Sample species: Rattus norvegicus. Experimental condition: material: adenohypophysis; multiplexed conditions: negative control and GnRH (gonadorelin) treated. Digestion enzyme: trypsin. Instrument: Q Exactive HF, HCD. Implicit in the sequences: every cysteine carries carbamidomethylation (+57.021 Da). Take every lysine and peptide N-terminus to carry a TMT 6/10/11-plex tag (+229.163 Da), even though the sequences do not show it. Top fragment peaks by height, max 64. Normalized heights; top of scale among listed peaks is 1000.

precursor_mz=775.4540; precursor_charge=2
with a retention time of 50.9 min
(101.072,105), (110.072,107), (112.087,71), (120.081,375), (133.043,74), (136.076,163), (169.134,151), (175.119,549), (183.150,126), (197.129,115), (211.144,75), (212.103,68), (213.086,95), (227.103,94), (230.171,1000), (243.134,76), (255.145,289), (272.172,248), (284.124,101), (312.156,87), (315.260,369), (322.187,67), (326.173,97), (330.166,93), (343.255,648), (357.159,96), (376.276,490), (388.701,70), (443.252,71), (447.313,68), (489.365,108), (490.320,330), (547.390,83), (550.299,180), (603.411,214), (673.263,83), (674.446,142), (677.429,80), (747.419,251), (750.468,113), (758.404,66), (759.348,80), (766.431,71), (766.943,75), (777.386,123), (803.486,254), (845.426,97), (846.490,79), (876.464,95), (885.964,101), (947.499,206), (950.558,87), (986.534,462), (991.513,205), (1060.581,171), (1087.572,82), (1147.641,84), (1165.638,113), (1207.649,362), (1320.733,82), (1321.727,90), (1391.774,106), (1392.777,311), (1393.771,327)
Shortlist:
#1 LFLAEFQSIPR | 0.99
Mods: only the fixed ones
Error: +4.3 ppm
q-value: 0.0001
Matched peaks: 101.072 is Imm-Q, 112.087 is Imm-R-NH3, 120.081 is Imm-F, 175.119 is y1, 183.150 is int IP-CO, 211.144 is int IP, 230.171 is tag ion, 255.145 is y2-NH3, 272.172 is y2, 315.260 is a1, 343.255 is b1, 490.320 is b2, 603.411 is b3, 674.446 is b4, 747.419 is y6, 766.943 is parent-NH3++, 803.486 is b5, 876.464 is y7, 947.499 is y8, 950.558 is b6, 1060.581 is y9, 1147.641 is b8-H2O, 1165.638 is b8, 1207.649 is y10